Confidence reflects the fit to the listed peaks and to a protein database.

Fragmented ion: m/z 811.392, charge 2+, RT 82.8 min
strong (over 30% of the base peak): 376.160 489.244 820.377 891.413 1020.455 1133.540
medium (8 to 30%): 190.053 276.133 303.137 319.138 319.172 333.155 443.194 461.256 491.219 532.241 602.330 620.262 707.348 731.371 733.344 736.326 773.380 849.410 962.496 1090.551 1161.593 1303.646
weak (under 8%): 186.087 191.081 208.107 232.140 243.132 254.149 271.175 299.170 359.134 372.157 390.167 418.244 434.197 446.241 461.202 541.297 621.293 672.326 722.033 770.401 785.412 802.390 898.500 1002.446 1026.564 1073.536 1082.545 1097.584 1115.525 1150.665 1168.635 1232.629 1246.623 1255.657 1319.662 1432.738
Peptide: [Carbamyl]-FQGILEASLEGDSGR
Probability: 0.99
Next best: none
Intensity explained: 69%
From protein: Fatty acid synthase (FASN, P49327)
Protein positions: 1005-1019
Species: Homo sapiens
Measured neutral mass: 1620.769 Da
Peaks accounted for: internal QG (186.087); b1 (191.081); y2 (232.140); internal LE (243.132); internal QGI (299.170); b2 (319.138); y3 (319.172); b3-NH3 (359.134); b3 (376.160); y4 (434.197); b4 (489.244); y5 (491.219); b5 (602.330); y6 (620.262); y14-H2O(2+) (707.348); b6 (731.371); y7 (733.344); precursor-H2O(2+) (802.390); y8 (820.377); y9 (891.413); y10-H2O (1002.446); y10 (1020.455); y11-H2O (1115.525); y11 (1133.540); y12 (1246.623); y13 (1303.646)

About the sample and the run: The origin of the sample is Homo sapiens. Conditions of this sample: strain: BT-474; material: cultured breast cancer cells; extract: full proteome, hydrophilic strong anion exchange fractionation; fraction: 15. Fragmentation technique: HCD.